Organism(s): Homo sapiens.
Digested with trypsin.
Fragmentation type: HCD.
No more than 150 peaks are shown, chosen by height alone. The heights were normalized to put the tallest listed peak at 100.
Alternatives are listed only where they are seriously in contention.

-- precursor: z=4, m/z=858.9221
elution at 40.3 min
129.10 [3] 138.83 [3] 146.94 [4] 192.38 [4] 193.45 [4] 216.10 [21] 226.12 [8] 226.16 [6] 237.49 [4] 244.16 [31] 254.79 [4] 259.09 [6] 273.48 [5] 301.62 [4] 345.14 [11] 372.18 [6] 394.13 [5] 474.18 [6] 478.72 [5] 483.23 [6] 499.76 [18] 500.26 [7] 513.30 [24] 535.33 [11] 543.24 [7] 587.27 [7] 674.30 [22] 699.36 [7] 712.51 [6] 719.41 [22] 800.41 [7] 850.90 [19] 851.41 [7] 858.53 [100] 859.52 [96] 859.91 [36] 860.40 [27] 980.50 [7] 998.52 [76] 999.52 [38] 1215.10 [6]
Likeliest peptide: SQEELSPSPPLLNPSTPQSTESQPTTGEPATPK, 90%
Modifications: none
Precursor error: +0.4 ppm
Intensity explained: 47%
Bonds covered: 10 of 32
Source protein: MSL complex subunit 3 (MSL3, Q8N5Y2)
Residues: 304-336
Residues whose order the peaks leave open: S1-Q2, P7-Q23, P24-T25, G27-E28, P29-T31, P32-K33
Labelled peaks:
129.10	y1-18
216.10	b2
226.12	int(PQ)
226.16	y2-18
244.16	y2
259.09	int(EE)
345.14	b3
372.18	int(EEL)
474.18	b4
499.76	y10^2
500.26	y10^2 isotope
513.30	y5
535.33	int(PPLLN)
543.24	int(PQSTE)
587.27	b5
674.30	b6
699.36	y7
800.41	y8
980.50	y10-18
998.52	y10
999.52	y10 isotope